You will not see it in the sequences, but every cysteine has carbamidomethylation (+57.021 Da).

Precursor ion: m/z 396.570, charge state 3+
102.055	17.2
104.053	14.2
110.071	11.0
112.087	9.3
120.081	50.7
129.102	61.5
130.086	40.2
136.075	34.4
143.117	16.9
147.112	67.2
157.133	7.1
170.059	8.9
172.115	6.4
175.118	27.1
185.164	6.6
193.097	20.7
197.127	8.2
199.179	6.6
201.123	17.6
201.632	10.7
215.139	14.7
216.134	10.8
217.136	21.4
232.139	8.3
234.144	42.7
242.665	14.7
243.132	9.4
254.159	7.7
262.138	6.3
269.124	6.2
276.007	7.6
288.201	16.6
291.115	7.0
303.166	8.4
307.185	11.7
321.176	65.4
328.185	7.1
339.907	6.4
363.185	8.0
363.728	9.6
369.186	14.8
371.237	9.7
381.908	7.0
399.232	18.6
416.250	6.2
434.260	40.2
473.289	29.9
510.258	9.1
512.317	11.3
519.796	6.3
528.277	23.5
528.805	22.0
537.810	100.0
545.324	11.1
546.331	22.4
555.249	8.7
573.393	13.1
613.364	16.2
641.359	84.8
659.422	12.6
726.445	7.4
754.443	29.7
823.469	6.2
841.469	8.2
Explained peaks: 147.112 y1 +K | 234.144 y2 +S | 321.176 y3 +S | 434.260 y4 +L | 473.289 y8++ | 537.810 y9++ +E | 243.132 b2 +LE | 399.232 b3 +R | 512.317 b4 +L | 641.359 b5 +E | 754.443 b6 +I | 129.102 y1-H2O | 130.086 y1-NH3 | 216.134 y2-H2O | 303.166 y3-H2O | 416.250 y4-H2O | 528.805 y9-H2O++ | 215.139 a2 | 371.237 a3 | 613.364 a5 | 726.445 a6 | 201.123 int. LS | 528.277 int. ERLE | 102.055 imm. E | 112.087 imm. R-NH3
Matches:
- LERLEILSSK (confidence 99%)
Modifications: none
Bonds covered: 9 of 9
Source protein: Golgi SNAP receptor complex member 2 (GOSR2, O14653)
Position in protein: 48-57
Precursor neutral mass: 1186.688 Da
Order not shown by the fragments: none

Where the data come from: The sample comes from Homo sapiens. Sample details: material: colorectal tissue, microdissected cells (FFPE); clinical group: cancer. The proteins had been digested by trypsin. Fragmentation was carried out by HCD.